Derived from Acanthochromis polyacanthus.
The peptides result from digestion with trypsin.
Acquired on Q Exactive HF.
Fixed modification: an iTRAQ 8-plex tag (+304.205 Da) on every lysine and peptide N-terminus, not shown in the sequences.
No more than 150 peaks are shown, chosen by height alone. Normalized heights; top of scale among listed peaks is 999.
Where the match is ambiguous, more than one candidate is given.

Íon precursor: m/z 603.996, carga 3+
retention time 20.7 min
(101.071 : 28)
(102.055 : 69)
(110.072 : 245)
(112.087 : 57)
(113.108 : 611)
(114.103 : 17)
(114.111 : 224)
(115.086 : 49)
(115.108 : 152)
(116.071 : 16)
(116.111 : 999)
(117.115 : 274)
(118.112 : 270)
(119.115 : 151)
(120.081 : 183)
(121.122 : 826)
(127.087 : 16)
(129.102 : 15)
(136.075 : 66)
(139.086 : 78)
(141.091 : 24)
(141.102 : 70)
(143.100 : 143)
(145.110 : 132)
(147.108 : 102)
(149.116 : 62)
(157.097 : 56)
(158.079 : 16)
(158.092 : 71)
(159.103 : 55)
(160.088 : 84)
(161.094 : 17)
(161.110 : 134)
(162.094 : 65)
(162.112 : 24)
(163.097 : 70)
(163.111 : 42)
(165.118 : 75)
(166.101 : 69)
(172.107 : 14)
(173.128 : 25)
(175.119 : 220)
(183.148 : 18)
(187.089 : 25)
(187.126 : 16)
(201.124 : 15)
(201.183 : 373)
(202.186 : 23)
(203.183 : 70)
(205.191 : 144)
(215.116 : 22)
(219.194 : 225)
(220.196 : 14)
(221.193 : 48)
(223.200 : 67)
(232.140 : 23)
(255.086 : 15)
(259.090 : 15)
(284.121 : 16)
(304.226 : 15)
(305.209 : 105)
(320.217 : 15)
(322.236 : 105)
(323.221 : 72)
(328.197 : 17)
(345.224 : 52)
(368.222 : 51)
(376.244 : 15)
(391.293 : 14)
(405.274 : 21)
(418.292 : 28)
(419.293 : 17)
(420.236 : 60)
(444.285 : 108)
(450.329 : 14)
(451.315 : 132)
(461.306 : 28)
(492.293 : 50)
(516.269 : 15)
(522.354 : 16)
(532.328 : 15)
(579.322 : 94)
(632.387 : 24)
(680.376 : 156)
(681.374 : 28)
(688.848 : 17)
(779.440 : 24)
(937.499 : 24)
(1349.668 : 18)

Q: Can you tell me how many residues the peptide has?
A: The peptide has 14 residues.

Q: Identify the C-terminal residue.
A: Arginine [R].

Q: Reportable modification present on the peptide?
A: Modifications to report: none.

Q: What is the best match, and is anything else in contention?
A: RPGEEGTVTSFLGR (very high)

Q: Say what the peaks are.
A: 102.055 imm E | 112.087 imm R-NH3 | 113.108 tag reporter | 114.103 tag reporter | 114.111 tag reporter | 115.108 tag reporter | 116.111 tag reporter | 117.115 tag reporter | 118.112 tag reporter | 119.115 tag reporter | 121.122 tag reporter | 158.092 y1-NH3 | 175.119 y1 | 215.116 y2-NH3 | 232.140 y2 | 305.209 tag ion | 328.197 y3-NH3 | 345.224 y3 | 461.306 b1 | 492.293 y4 | 516.269 b7(2+) | 579.322 y5 | 680.376 y6 | 681.374 y6 13C | 779.440 y7 | 937.499 y9 | 1349.668 y13

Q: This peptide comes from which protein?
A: Translocase of outer mitochondrial membrane 40 homolog (yeast) (A0A3Q1F767), residues 221 to 234.

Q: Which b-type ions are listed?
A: b1 and b7.

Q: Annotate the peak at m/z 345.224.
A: The peak at m/z 345.224 is assigned to y3, which represents the last 3 residues (LGR), charge 1+.

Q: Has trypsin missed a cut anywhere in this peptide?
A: No, none.